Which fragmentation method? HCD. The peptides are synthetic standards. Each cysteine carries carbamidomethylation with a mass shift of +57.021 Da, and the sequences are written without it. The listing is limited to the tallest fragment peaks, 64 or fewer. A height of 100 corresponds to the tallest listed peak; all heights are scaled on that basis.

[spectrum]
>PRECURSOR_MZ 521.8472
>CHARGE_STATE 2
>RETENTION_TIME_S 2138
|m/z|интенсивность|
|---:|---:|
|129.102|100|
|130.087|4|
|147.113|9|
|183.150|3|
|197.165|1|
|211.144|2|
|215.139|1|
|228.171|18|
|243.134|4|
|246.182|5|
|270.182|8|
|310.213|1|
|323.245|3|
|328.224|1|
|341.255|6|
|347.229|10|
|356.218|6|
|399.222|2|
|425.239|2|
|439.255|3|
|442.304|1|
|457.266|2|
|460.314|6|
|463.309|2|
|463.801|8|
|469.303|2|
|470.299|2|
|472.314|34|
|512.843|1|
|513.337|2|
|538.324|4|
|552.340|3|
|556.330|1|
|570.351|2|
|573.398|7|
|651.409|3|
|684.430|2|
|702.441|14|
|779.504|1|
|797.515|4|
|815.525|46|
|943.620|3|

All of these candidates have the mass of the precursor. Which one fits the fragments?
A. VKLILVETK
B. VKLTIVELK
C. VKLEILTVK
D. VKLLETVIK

C fits best. For the b and y ions, the match counts are 7 for A, 8 for B, 13 for C and 9 for D.

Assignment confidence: near certain
Explained peaks: y1 147.113, y2 246.182, y3 347.229, y4 460.314, y5 573.398, y6 702.441, y7 815.525, y8 943.620, y8++ 472.314, b2 228.171, b3 341.255, b4 470.299, b7 797.515, y1-H2O 129.102, y1-NH3 130.087, y4-H2O 442.304, y6-H2O 684.430, y8-H2O++ 463.309, y8-NH3++ 463.801, b2-NH3 211.144, b3-H2O 323.245, b7-H2O 779.504, prec-H2O++ 512.843, prec-NH3++ 513.337, LT internal 215.139, LE internal 243.134, ILT-H2O internal 310.213, ILT internal 328.224, LEI internal 356.218, EILT internal 457.266, LEIL internal 469.303